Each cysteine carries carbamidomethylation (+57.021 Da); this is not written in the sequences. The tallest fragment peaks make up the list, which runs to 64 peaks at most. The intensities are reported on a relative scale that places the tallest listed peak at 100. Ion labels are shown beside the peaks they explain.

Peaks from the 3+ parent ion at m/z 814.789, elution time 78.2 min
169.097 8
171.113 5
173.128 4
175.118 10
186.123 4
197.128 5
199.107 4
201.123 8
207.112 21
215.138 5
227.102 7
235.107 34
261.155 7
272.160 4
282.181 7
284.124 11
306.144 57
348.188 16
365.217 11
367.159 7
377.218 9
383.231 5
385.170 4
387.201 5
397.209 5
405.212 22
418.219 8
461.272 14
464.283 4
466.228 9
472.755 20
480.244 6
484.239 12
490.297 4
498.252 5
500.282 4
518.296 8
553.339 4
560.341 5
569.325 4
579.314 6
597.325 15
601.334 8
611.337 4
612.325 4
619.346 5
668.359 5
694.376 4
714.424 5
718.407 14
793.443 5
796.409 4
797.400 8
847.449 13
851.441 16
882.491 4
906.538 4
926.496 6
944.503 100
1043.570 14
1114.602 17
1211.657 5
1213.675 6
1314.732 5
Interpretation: no peptide assigned
Neutral mass: 2441.345 Da

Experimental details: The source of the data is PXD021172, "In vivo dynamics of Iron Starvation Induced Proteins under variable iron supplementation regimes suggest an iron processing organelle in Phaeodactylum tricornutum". Source species: Phaeodactylum tricornutum. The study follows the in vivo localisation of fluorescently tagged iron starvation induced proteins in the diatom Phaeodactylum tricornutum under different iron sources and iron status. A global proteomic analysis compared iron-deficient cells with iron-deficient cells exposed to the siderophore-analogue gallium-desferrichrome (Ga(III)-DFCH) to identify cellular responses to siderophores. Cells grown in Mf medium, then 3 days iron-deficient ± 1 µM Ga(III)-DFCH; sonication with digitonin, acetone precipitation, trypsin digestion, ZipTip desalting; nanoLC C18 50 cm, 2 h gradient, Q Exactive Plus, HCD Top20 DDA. The sample: material: cells. enzyme=trypsin. Analysis was carried out on Q Exactive Plus.